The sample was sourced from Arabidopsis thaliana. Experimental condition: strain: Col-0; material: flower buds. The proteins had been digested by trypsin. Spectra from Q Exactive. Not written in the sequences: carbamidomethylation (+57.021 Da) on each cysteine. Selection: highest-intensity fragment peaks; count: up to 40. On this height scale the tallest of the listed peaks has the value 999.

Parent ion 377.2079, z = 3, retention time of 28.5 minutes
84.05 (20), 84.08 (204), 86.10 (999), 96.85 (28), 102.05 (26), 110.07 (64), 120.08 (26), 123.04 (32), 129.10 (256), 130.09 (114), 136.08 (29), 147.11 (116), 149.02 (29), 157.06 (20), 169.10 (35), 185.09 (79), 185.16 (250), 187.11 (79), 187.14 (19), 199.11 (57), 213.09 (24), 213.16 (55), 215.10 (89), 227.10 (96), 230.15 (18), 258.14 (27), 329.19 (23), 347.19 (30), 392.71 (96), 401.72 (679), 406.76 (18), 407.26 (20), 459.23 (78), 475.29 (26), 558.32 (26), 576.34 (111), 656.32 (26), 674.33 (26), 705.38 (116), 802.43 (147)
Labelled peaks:
y1 +K 147.11
y3 +AE 347.19
y4 +K 475.29
y5 +T 576.34
y6 +E 705.38
y7 +P 802.43
y7(2+) 401.72
y8(2+) +D 459.23
b2 +IV 213.16
y1-H2O 129.10
y1-NH3 130.09
y2-H2O 258.14
y5-H2O 558.32
y7-H2O(2+) 392.71
a2 185.16
internal DP-CO 185.09
internal VD-CO 187.11
internal PE-CO 199.11
internal DP 213.09
internal VD 215.10
internal PE 227.10
internal TK 230.15
internal PETKAE 656.32
imm. E-H2O 84.05
imm. K-NH3 84.08
imm. L/I 86.10
imm. E 102.05
Likeliest peptide: IVDPETKAEK, probability 99%
PTMs: none
Molecular formula: C49H84N12O18
Share of listed intensity explained: 91%
Bonds covered: 7 of 9
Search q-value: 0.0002
Precursor neutral mass: 1128.602 Da
Stretches of unproven order: I1-V2, A8-E9